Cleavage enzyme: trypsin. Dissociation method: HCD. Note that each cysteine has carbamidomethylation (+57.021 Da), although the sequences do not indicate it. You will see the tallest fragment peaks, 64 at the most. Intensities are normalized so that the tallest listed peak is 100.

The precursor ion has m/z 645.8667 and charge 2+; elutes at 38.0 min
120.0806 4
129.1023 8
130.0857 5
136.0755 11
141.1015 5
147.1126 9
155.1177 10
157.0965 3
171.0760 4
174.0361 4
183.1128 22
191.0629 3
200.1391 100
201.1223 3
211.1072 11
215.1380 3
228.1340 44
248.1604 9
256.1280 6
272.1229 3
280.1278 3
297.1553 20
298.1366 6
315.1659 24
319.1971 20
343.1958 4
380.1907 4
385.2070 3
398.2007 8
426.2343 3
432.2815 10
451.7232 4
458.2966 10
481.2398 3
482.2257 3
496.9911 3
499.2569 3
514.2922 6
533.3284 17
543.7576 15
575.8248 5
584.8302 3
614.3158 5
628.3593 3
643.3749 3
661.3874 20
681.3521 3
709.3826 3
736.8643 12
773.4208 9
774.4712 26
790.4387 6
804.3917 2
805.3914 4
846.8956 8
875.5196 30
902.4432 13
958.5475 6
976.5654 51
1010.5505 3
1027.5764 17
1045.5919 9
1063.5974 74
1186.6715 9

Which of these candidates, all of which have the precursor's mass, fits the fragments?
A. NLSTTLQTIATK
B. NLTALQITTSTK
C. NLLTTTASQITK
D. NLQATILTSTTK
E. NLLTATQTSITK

A fits best. b and y ions matched in the spectrum: 12 for A, 4 for B, 4 for C, 4 for D and 4 for E.

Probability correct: 99%
Ion assignments: {"y_1-H2O": 129.1023, "y_1-NH3": 130.0857, "y_1": 147.1126, "internal LS-H2O": 183.1128, "a_2": 200.1391, "internal LS": 201.1223, "b_2-NH3": 211.1072, "internal TL": 215.1380, "b_2": 228.1340, "y_2": 248.1604, "b_3-H2O": 297.1553, "b_3-NH3": 298.1366, "b_3": 315.1659, "y_3": 319.1971, "internal TLQ": 343.1958, "b_4-H2O": 398.2007, "y_4": 432.2815, "y_5": 533.3284, "y_6-H2O": 643.3749, "y_6": 661.3874, "y_7": 774.4712, "y_8": 875.5196, "y_9-H2O": 958.5475, "y_9": 976.5654, "y_10-H2O": 1045.5919, "y_10": 1063.5974}